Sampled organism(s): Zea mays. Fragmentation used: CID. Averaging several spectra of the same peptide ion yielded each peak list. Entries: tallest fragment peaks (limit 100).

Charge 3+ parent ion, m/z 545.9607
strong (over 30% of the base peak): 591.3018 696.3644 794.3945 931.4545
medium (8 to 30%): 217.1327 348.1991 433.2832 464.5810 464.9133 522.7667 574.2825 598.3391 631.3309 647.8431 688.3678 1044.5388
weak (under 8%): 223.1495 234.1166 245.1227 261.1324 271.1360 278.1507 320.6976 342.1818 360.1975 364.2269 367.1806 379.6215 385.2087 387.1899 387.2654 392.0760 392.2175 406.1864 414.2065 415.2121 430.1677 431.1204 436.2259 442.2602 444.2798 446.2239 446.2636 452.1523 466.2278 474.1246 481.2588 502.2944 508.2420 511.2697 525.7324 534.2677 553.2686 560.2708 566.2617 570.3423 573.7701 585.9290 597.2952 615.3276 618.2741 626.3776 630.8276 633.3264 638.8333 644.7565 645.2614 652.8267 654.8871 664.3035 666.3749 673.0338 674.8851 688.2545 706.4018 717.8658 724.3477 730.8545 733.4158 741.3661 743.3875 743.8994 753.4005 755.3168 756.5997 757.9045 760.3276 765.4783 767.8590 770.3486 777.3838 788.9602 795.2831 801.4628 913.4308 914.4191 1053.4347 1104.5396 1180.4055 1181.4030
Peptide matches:
  MLPLHIHYEDVLR (prob. 99%)
Formula: C75H118N20O19S
Calculated monoisotopic mass: 1634.8603 Da
Share of listed intensity explained: 59%
Fragment assignments: 217.1327 (a2) | 245.1227 (b2) | 342.1818 (b3) | 348.1991 (internal PLH) | 364.2269 (internal LHI) | 387.2654 (y3) | 414.2065 (internal IHY) | 430.1677 (internal HYE) | 464.5810 (y11(3+)) | 464.9133 (y11(3+)+i) | 466.2278 (y7(2+)) | 502.2944 (y4) | 522.7667 (y8(2+)) | 591.3018 (y9(2+)) | 598.3391 (internal PLHIH) | 631.3309 (y5) | 638.8333 (y10-H2O(2+)) | 647.8431 (y10(2+)) | 696.3644 (y11(2+)) | 743.8994 (y12-H2O(2+)) | 777.3838 (y6-NH3) | 794.3945 (y6) | 913.4308 (y7-H2O) | 914.4191 (y7-NH3) | 931.4545 (y7) | 1044.5388 (y8)